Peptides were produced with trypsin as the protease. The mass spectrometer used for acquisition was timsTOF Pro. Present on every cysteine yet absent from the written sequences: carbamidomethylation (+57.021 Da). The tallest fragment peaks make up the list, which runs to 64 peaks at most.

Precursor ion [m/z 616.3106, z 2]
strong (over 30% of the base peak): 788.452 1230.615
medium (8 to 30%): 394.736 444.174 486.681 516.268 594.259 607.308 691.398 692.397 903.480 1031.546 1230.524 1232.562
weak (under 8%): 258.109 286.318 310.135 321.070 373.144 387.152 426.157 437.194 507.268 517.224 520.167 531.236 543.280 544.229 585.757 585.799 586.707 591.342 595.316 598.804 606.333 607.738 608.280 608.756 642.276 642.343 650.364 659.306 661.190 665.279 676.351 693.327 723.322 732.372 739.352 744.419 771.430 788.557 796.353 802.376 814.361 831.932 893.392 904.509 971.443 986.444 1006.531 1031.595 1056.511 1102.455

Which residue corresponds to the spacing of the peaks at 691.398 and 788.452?
A difference of 97.054 is observed; it matches proline (P), residue mass 97.053.

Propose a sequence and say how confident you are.
AEGADPTATATVK
Confidence: 99%

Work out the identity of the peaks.
691.398	y7
788.452	y8
903.480	y9
1031.546	y11
516.268	y11 2+
258.109	b3
444.174	b5
642.276	b7
814.361	b9
986.444	b11
771.430	y8-NH3
507.268	y11-H2O 2+
796.353	b9-H2O
607.308	precursor-H2O 2+
543.280	internal PTATAT

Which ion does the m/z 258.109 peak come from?
What appears at m/z 258.109 is b3, namely the first 3 residues (AEG), charge 1+.

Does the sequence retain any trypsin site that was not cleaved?
Missed cleavages: none.

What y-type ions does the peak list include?
y7, y8, y9 and y11.

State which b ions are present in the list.
b3, b5, b7, b9 and b11.